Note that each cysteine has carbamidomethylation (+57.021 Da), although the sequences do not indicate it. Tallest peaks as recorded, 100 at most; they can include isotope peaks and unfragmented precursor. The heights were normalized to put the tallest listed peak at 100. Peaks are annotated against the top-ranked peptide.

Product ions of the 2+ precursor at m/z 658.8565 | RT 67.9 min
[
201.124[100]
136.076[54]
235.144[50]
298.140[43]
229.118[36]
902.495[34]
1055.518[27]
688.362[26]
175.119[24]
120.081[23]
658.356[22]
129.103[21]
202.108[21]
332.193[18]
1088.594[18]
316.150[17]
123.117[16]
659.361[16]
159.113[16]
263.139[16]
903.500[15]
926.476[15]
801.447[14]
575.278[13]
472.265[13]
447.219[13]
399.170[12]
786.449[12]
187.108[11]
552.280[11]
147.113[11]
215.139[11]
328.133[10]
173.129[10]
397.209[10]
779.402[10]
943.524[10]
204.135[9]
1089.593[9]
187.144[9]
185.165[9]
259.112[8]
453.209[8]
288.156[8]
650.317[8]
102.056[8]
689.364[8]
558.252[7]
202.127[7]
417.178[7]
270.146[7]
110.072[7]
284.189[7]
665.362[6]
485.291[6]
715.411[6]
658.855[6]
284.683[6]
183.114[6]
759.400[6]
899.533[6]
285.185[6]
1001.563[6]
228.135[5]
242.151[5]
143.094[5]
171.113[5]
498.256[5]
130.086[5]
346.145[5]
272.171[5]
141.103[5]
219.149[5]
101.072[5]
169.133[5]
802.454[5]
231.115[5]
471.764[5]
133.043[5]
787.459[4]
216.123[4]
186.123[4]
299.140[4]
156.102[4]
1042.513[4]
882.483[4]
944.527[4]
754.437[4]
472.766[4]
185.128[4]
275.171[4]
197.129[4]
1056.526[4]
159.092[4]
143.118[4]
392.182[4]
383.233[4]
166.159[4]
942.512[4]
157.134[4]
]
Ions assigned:
101.072  imm. Q
129.103  y1-H2O
130.086  y1-NH3
147.113  y1
186.123  y2-H2O
187.108  y2-NH3
201.124  a2
202.127  a2 isotope
204.135  y2
229.118  b2
275.171  y3
288.156  a3
298.140  b3-H2O
299.140  b3-H2O isotope
316.150  b3
332.193  y4
397.209  b4-H2O
447.219  y5
498.256  b5-H2O
558.252  y6-NH3
575.278  y6
658.855  prec^2
688.362  y7
689.364  y7 isotope
801.447  y8
802.454  y8 isotope
902.495  y9
903.500  y9 isotope
1001.563  y10
1088.594  y11
1089.593  y11 isotope
Possible identities: {"DISVTLLQDGAGK": "99%"}
Mods: none
Chemical formula: C56H97N15O21
Error: +0.1 ppm
Backbone bonds with an ion: 11 of 12
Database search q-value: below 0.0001
Organism: Ectocarpus siliculosus
Neutral mass: 1315.698 Da
Stretches of unproven order: D1-I2

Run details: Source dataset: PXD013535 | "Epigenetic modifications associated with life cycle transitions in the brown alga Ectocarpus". The sample material stems from Ectocarpus siliculosus. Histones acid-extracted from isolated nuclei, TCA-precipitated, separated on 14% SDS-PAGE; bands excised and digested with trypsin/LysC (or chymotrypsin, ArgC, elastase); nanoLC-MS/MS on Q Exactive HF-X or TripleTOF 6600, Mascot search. Sample conditions: strain: Ec32; material: histones from isolated nuclei; extract: acid-extracted histones, SDS-PAGE gel band, protease digest. Cleaved with trypsin. Recorded with HCD fragmentation (instrument: Q Exactive HF-X).